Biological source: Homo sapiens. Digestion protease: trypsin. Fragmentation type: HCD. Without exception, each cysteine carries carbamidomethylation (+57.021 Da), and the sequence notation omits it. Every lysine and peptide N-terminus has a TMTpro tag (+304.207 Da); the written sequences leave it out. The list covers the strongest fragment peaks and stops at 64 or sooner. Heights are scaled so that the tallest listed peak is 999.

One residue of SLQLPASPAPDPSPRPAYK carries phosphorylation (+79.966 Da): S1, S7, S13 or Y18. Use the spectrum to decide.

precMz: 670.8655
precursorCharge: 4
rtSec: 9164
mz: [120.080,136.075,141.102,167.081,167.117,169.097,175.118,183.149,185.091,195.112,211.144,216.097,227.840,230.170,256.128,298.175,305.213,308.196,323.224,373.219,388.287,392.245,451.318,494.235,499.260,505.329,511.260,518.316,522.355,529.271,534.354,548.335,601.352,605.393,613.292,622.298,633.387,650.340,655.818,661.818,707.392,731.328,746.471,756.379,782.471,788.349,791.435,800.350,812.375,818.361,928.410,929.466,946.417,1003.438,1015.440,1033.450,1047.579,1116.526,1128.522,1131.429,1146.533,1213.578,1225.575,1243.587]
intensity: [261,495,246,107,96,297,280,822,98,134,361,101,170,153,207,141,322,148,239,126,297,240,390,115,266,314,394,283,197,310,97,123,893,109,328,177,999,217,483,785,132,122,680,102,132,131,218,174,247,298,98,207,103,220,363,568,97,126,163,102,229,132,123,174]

The modification must be on S13, not on Y18, to fit y(6)^2+ at 518.316 and y(4) at 782.471. Supporting ion data: y(8)^2+ at 650.340 and y(10)^2+ at 756.379. Fit: S13, not S7. b(2) at 505.329, b(3) at 633.387 and b(4) at 746.471 can be matched with the modification on S13, but not with it on S1. S13 is the site: SLQLPASPAPDPS[+79.9663]PRPAYK.

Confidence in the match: 0.98
Peak annotations: 136.08 imm. Y, 256.13 internal PAS, 305.21 cleaved tag, 392.25 b(1), 451.32 y(1), 505.33 b(2), 518.32 y(6)^2+, 601.35 y(8)-H3PO4^2+, 605.39 a(3), 633.39 b(3), 650.34 y(8)^2+, 707.39 y(10)-H3PO4^2+, 746.47 b(4), 756.38 y(10)^2+, 782.47 y(4), 791.44 y(12)-H3PO4^2+